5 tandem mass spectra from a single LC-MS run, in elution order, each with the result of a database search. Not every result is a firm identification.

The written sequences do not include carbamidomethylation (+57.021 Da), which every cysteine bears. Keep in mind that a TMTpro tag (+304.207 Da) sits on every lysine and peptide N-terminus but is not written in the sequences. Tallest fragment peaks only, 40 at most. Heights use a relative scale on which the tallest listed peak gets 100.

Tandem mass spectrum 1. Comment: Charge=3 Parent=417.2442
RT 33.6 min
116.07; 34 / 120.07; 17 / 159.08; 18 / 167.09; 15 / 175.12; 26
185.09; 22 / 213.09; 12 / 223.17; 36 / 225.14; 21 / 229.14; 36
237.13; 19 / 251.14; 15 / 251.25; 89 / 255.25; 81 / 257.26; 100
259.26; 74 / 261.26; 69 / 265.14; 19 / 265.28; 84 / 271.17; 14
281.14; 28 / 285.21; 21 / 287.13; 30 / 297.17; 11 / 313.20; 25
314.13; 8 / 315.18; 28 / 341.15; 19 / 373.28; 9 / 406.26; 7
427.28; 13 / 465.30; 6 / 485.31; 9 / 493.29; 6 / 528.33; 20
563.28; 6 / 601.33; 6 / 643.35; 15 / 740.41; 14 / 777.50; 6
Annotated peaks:
y1	175.12
b1	406.26
b2	493.29
y3-NH3	427.28
y4-NH3	528.33
y5-NH3	643.35
y6-NH3	740.41
a2	465.30
First choice: TSPDTLRR (tentative)
Precursor neutral mass: 1248.711 Da

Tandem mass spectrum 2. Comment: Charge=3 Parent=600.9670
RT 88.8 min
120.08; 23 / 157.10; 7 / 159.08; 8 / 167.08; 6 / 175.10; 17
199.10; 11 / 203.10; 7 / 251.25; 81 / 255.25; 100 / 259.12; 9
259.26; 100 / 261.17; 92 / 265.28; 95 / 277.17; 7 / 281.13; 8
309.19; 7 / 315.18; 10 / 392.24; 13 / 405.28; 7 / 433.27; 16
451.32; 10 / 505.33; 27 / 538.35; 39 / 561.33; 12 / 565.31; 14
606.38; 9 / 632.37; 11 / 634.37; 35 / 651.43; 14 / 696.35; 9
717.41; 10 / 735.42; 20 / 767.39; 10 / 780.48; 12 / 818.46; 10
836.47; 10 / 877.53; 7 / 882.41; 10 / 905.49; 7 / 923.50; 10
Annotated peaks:
y5	565.31
y6	696.35
y7	767.39
y8	882.41
b1	433.27
b2	561.33
b3	632.37
a1	405.28
immonium F	120.08
First choice: QQASEADAMAATFR (good)
Precursor neutral mass: 1799.879 Da
Further peaks fit a co-eluting peptide: SLETTSPEISK (3+), giving y1 451.32, b2 505.33, y2 538.35, b3 634.37, y3 651.43, b4 735.42, y4 780.48, b5 836.47, y5 877.53, b6 923.50

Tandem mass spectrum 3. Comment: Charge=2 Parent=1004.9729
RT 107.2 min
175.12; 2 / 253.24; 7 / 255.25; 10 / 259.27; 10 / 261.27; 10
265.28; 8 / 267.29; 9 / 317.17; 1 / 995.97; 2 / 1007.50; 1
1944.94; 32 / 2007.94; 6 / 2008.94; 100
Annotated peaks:
y1	175.12
precursor-H2O 2+	995.97
precursor	2008.94
First choice: GTDIM[Oxidation]YTGTIDCWR (tentative)
Precursor neutral mass: 2007.931 Da

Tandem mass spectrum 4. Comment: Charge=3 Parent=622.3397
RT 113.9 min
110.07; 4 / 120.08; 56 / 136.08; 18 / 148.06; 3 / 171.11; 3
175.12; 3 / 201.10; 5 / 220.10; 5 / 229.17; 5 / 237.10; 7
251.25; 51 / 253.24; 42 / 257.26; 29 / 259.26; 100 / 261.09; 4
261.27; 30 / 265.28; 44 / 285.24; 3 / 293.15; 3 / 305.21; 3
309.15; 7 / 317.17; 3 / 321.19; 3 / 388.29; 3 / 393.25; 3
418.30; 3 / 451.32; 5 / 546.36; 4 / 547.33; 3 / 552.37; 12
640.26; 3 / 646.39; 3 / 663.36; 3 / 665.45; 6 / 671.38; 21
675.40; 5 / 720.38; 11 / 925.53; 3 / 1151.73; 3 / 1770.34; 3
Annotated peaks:
y1	175.12
y6	671.38
b1	418.30
b2	546.36
b3	675.40
immonium Y	136.08
intact tag	305.21
First choice: LQELENYPGIQTR (good)
Precursor neutral mass: 1863.997 Da

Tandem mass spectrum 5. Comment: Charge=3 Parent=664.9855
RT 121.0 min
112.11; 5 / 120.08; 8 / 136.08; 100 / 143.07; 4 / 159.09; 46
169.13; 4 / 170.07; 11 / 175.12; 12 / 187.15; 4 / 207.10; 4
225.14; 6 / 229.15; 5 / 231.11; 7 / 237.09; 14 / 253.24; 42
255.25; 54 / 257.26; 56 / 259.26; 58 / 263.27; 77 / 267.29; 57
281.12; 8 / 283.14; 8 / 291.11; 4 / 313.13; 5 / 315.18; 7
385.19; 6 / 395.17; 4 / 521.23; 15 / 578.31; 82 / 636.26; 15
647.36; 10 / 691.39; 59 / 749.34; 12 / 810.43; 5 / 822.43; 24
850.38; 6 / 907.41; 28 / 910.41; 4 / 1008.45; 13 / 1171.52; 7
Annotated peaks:
y1	175.12
y3	521.23
y4	636.26
y5	749.34
y6	850.38
y7	907.41
y8	1008.45
y9	1171.52
b3	578.31
b4	691.39
b5	822.43
immonium Y	136.08
immonium W	159.09
First choice: GTDIMYTGTIDCWR (firm)
Precursor neutral mass: 1991.935 Da

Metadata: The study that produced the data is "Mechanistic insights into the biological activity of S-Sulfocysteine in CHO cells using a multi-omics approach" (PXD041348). The sample was taken from Cricetulus griseus. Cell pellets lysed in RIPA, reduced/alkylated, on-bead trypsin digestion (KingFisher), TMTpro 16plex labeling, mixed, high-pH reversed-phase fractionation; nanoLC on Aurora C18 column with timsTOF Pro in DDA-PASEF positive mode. Experimental condition: run type: fraction series; strain: CHO-K1 GS; material: cells; extract: tryptic peptides, high pH reversed-phase fraction; fraction: fraction 2. The digestion used trypsin. Which instrument? timsTOF Pro.